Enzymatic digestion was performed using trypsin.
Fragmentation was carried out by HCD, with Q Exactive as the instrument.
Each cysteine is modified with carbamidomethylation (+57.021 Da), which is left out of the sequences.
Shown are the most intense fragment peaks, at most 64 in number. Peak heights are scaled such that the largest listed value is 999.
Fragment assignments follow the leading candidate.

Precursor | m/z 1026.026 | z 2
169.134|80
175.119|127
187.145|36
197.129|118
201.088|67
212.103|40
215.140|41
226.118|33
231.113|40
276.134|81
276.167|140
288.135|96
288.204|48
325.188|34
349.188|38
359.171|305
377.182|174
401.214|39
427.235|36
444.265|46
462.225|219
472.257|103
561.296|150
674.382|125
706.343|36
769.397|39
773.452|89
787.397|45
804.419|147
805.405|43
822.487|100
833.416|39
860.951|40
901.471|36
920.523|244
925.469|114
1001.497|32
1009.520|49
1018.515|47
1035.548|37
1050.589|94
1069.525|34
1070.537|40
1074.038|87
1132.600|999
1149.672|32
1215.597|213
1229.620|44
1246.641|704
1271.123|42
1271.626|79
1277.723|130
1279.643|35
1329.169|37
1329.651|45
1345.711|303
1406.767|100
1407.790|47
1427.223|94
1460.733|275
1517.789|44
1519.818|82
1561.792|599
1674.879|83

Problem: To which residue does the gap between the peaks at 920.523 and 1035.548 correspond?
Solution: Gap of 115.025 observed, consistent with residue mass 115.027 for aspartate (D).

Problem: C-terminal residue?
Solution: Arginine, symbol R.

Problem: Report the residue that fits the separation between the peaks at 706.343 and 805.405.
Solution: The interval measures 99.062 and matches valine (V), residue mass 99.068.

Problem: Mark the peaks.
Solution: 1132.600 y10, 1246.641 y11, 1561.792 y14, 359.171 b4-H2O, 1345.711 y12, 1460.733 y13, 920.523 y8, 462.225 y4, 377.182 b4, 561.296 y5, 276.167 y2, 175.119 y1, 674.382 y6, 197.129 internal TI-H2O, 472.257 b5-H2O, 773.452 y7, 1674.879 y15, 276.134 b3, 1018.515 y9-NH3, 787.397 b8-H2O, 1229.620 y11-NH3, 805.405 b8, 215.140 internal TI, 212.103 internal NP, 349.188 a4, 1035.548 y9, 187.145 internal TI-CO, 706.343 b7

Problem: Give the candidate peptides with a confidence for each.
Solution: AGFTITDVNPDFVIVGETR (0.99)

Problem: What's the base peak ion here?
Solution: The peak at m/z 1132.600 is the ion y10, which here means the last 10 residues (PDFVIVGETR), charge 1+.

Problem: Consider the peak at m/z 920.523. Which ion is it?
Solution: Peak m/z 920.523 -> y8: the last 8 residues (FVIVGETR), charge 1+.

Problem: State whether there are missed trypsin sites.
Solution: No site was missed.